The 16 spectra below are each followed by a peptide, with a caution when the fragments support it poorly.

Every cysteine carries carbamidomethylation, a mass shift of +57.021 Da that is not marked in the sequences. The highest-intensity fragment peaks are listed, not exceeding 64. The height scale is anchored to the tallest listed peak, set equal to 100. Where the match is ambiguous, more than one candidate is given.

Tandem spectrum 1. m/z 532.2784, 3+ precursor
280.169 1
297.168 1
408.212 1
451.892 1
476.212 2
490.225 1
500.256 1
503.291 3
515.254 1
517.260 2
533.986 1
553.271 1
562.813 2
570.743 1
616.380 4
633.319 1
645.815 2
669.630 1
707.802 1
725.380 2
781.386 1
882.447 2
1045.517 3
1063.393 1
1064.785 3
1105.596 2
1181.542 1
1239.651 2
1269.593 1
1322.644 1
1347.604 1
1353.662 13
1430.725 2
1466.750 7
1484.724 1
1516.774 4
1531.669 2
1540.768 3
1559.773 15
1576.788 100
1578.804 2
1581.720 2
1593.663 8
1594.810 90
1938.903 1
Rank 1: QLDDLKVELSQLR + a potassium ion in place of a proton (+37.956 Da) (site open) - low, 40%
Fragment ions:
ion	m/z
y11+++	451.892
b8++	490.225
y4+	503.291
y5+	616.380
y12-NH3++	725.380
y7+	882.447
y9-H2O+	1105.596
y11+	1353.662
y12+	1466.750
p+	1594.810

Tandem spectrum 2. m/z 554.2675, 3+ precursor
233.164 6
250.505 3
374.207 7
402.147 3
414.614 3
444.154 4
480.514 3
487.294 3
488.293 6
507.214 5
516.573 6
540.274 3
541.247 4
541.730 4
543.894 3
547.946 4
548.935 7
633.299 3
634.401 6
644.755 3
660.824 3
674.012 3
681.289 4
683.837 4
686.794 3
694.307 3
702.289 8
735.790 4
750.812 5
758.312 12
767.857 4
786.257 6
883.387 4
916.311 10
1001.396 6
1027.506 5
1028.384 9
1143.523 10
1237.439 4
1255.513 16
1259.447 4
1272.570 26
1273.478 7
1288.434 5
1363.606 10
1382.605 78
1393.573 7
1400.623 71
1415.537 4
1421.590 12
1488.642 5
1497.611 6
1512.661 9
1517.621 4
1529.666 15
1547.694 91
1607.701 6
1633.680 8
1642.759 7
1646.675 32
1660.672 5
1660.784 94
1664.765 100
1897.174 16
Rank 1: LFQEDDEIPLYLK, carrying a potassium ion in place of a proton (+37.956 Da) at an undetermined site - fairly high, 90%
From protein: Cytochrome c oxidase subunit 7A2, mitochondrial (COX7A2, P14406); Taxon: Homo sapiens
Fragment ions:
ion	m/z
a2+	233.164
int. PLY	374.207
b6+	786.257
b8+	1028.384
y9+	1143.523
y10+	1272.570
y11-H2O+	1382.605
y11+	1400.623
y12-H2O+	1529.666
y12+	1547.694

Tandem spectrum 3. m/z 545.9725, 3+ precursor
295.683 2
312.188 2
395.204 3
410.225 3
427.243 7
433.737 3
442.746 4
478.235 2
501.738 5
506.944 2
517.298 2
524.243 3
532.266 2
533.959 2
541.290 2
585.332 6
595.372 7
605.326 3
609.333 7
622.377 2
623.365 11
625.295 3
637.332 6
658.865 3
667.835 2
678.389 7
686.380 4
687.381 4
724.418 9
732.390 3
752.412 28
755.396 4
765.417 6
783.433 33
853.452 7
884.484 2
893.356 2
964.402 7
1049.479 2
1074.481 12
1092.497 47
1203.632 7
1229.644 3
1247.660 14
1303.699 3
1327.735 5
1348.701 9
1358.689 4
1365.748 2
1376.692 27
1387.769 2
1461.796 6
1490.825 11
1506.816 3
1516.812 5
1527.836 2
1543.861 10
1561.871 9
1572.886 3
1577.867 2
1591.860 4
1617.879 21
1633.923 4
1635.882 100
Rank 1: no peptide assigned

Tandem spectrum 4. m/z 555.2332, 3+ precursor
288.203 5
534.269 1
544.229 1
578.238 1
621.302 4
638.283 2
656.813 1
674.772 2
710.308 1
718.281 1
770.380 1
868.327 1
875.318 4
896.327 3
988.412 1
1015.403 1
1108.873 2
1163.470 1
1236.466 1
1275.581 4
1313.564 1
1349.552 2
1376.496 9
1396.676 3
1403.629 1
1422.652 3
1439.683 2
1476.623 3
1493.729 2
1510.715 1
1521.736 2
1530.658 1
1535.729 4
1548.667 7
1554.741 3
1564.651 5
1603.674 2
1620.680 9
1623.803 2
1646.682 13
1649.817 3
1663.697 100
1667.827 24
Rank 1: DSLLQDGEFSMDLR plus a calcium ion in place of two protons (+37.947 Da), site not determined - low, 40%
Fragment ions:
ion	m/z
y2+	288.203
y4+	534.269
y5+	621.302
y11++	674.772
b8+	896.327
b12+	1376.496
y13-H2O+	1530.658
y13+	1548.667
p+	1663.697

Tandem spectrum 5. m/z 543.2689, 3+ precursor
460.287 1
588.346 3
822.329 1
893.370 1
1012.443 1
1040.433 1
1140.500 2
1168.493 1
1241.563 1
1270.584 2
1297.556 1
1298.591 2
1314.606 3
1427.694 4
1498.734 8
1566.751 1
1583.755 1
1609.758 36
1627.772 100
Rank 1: EAINVEQAFQTIAR + a potassium ion in place of a proton (+37.956 Da) (site open) - low, 40%
Fragment ions:
ion	m/z
y4+	460.287
y5+	588.346
b7+	822.329
b8+	893.370
a9+	1012.443
b9+	1040.433
a10+	1140.500
b10+	1168.493
y11+	1314.606
y12+	1427.694
y13+	1498.734
p+	1627.772

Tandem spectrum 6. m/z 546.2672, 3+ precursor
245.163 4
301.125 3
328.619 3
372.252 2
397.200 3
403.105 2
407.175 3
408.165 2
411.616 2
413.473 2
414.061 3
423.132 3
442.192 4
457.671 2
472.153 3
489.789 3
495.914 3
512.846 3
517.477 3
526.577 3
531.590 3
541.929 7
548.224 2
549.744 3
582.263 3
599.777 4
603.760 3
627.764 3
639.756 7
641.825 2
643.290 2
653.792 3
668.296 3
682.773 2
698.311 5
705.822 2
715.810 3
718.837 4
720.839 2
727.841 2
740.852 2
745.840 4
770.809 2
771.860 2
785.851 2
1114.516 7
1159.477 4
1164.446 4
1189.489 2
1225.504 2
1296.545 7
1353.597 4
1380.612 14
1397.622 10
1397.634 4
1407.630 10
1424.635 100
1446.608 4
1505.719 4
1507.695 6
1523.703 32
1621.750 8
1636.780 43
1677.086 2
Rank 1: none found

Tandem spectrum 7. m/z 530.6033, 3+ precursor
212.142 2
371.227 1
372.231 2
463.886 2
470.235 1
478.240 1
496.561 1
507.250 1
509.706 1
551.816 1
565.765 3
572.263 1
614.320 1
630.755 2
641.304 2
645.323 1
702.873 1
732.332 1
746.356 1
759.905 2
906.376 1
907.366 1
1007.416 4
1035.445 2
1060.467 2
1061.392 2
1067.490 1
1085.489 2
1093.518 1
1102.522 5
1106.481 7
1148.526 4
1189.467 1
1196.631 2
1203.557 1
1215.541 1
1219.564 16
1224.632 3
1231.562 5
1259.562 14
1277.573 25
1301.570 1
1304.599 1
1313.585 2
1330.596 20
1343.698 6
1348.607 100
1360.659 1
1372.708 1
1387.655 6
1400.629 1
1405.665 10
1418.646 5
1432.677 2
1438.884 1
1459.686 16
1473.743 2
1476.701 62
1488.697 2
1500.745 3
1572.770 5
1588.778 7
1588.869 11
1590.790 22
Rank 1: LKEIVTNFLAGFEA + a potassium ion in place of a proton (+37.956 Da) (site open) - fairly high, 90%
From protein: ATP synthase F(1) complex subunit alpha, mitochondrial (ATP5F1A, P25705); Taxon: Homo sapiens
Fragment ions:
ion	m/z
b3+	371.227
y8+	906.376
y9+	1007.416
y10+	1106.481
y11+	1219.564
y12-H2O+	1330.596
y12+	1348.607
y13-NH3+	1459.686
y13+	1476.701
b13+	1500.745

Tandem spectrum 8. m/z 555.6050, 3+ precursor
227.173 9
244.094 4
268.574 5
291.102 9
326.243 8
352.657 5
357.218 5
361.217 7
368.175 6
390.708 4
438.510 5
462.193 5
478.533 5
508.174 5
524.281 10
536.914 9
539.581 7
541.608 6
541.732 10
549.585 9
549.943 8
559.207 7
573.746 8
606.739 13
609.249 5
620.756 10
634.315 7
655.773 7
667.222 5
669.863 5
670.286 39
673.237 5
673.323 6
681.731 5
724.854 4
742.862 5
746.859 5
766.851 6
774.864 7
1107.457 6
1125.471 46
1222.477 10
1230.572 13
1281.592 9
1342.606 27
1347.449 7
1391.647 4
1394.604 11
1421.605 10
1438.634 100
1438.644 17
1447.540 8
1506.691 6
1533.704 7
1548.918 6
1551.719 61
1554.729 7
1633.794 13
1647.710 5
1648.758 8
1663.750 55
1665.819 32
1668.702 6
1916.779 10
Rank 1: unknown

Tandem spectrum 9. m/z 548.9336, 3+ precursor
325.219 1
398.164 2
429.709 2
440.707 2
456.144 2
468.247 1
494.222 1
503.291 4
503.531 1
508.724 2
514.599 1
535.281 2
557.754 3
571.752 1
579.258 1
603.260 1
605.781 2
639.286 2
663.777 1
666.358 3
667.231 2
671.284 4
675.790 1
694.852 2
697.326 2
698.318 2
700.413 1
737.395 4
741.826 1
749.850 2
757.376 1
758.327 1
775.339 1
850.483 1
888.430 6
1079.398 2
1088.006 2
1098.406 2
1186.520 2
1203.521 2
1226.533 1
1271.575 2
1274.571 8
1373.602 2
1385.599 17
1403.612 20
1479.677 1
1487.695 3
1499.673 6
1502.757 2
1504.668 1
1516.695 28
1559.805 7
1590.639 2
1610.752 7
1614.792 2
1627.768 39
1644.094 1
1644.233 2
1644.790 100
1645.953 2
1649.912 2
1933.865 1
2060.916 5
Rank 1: KLEAAEDIAYQLSR + a calcium ion in place of two protons (+37.947 Da) (site open) - fairly high, 90%
From protein: Prohibitin 1 (PHB1, P35232); Taxon: Homo sapiens
Fragment ions:
ion	m/z
b7++	398.164
y4+	503.291
b10++	571.752
y5+	666.358
y6+	737.395
y13-H2O++	749.850
y7+	850.483
y11+	1274.571
y12-H2O+	1385.599
y12+	1403.612
y13-NH3+	1499.673
y13+	1516.695
p+	1644.790

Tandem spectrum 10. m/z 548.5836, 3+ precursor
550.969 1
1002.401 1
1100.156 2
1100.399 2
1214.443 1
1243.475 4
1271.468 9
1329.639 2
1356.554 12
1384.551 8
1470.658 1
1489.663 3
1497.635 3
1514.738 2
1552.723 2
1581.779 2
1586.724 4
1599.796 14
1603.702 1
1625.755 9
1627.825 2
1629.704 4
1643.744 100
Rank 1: GPCIIYNEDNGIIK and a calcium ion in place of two protons (+37.947 Da), position not fixed by the fragments - fairly high, 90%
From protein: Large ribosomal subunit protein uL4 (RPL4, P36578); Taxon: Homo sapiens
Fragment ions:
ion	m/z
b9+	1100.399
b10+	1214.443
a11+	1243.475
b11+	1271.468
y11+	1329.639
a12+	1356.554
b12+	1384.551
y12+	1489.663
b13+	1497.635
y13+	1586.724
p+	1643.744

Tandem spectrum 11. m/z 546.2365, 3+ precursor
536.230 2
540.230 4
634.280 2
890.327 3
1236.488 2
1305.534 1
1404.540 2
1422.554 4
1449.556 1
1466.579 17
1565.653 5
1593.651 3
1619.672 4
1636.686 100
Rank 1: AVTEQGHELSNEER + a potassium ion in place of a proton (+37.956 Da) (site open) - low, 40%
Fragment ions:
ion	m/z
p-H2O+++	540.230
y5+	634.280
b8+	890.327
y10+	1236.488
y12-NH3+	1449.556
y12+	1466.579
y13+	1565.653
p+	1636.686

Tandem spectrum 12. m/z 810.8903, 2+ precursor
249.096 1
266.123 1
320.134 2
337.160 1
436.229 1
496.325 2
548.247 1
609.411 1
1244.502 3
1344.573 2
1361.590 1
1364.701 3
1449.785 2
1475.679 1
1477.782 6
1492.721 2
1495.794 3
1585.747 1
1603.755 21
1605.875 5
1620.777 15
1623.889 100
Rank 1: QHAVEGDCDIHVLK - fairly high, 90%
Calculated mass: 1619.7726 Da; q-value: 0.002; From protein: Alpha-2-HS-glycoprotein (AHSG, P12763); Taxon: Bos taurus; Peptide ends: one end was not made by the enzyme; Order not fixed by the main ion series: E5-D9, H11-V12, L13-K14
Fragment ions:
ion	m/z
b2-NH3+	249.096
b2+	266.123
b3-NH3+	320.134
b3+	337.160
b4+	436.229
y4+	496.325
b5-NH3+	548.247
y5+	609.411
b11-H2O+	1244.502
b12-NH3+	1344.573
b12+	1361.590
y13-NH3+	1475.679
y13+	1492.721
p+	1620.777

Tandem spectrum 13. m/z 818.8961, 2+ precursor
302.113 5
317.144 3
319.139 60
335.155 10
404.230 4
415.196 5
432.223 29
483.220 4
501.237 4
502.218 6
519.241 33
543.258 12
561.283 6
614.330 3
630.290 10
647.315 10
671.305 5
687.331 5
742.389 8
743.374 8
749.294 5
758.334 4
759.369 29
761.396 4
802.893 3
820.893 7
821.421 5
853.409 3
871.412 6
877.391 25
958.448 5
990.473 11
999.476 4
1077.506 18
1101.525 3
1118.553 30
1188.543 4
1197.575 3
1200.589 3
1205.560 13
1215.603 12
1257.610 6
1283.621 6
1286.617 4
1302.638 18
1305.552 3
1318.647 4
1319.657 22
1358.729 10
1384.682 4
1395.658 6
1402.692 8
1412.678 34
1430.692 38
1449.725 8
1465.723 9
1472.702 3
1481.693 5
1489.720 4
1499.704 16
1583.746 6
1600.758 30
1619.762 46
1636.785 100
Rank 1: NGFIQSLKDDPSQST - high, 99%
Calculated mass: 1635.7740 Da; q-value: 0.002; From protein: Immunoglobulin G-binding protein A (spa, P38507); Taxon: Staphylococcus aureus; Peptide ends: one end was not made by the enzyme; Order not fixed by the main ion series: N1-G2
Fragment ions:
ion	m/z
b3-NH3+	302.113
y3-H2O+	317.144
b3+	319.139
y3+	335.155
a4+	404.230
b4-NH3+	415.196
b4+	432.223
y5-H2O+	501.237
y5-NH3+	502.218
y5+	519.241
b5-NH3+	543.258
b6-NH3+	630.290
b6+	647.315
b7-H2O+	742.389
b7-NH3+	743.374
y7+	749.294
b14++	759.369
y8+	877.391
y9+	990.473
y10+	1077.506
b10-NH3+	1101.525
b10+	1118.553
y11-NH3+	1188.543
y11+	1205.560
b11+	1215.603
b12+	1302.638
y12+	1318.647
a13+	1402.692
b13-H2O+	1412.678
b13+	1430.692
y13+	1465.723
b14-H2O+	1499.704
p+	1636.785

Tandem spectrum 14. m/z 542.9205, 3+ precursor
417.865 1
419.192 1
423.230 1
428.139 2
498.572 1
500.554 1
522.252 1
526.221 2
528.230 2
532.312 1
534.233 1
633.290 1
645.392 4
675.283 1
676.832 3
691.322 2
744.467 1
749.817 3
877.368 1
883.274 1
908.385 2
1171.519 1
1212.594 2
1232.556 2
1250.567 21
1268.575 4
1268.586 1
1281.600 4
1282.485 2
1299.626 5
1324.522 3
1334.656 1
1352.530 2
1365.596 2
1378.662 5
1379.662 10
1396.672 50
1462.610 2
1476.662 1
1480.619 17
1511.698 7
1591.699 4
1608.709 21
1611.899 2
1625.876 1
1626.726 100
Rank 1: none found

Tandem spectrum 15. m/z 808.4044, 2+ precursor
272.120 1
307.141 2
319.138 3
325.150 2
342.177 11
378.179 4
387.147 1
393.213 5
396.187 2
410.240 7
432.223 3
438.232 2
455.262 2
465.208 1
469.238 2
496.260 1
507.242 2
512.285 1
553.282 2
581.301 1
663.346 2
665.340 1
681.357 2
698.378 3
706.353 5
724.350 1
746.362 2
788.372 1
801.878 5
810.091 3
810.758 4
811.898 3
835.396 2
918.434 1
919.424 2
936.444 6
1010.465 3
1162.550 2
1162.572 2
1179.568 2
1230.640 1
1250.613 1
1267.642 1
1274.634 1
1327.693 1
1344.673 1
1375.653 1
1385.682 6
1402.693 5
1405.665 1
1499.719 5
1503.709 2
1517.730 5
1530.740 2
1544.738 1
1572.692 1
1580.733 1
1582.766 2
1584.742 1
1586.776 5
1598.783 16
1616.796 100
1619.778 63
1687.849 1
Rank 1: VNQIGS(-h2o)VTESLQACK - fairly high, 90%
Calculated mass: 1614.8036 Da; Order not fixed by the main ion series: V1-N2, S10-Q12, C14-K15
Fragment ions:
ion	m/z
y2+	307.141
b3-NH3+	325.150
b3+	342.177
y3+	378.179
b4-NH3+	438.232
b4+	455.262
b5+	512.285
b6+	581.301
b7-NH3+	663.346
y6+	706.353
y7+	835.396
y8-H2O+	918.434
y8-NH3+	919.424
y8+	936.444
y12+	1274.634
y13-NH3+	1385.682
y13+	1402.693
y14-NH3+	1499.719

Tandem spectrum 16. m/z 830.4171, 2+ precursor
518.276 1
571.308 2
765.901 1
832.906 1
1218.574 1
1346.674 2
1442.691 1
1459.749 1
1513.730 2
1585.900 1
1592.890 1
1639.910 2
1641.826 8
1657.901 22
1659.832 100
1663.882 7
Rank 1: EALKEGGGSLAEYHAK - fairly high, 90%
Calculated mass: 1658.8264 Da; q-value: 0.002; From protein: Apolipoprotein A-I (APOA1, P15497); Taxon: Bos taurus; Peptide ends: one end was not made by the enzyme; Order not fixed by the main ion series: G6-E12, Y13-H14
Fragment ions:
ion	m/z
y4+	518.276
b5+	571.308
y15++	765.901
y12+	1218.574
y13+	1346.674
b14+	1442.691
y14+	1459.749
b15+	1513.730
p+	1659.832

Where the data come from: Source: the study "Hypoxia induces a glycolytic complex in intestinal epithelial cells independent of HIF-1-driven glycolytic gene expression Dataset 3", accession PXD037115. The sample analysed here came from Homo sapiens. Digestion was done with trypsin. The spectra were recorded on Q Exactive. Note that fragments of known charge are reported as if singly charged.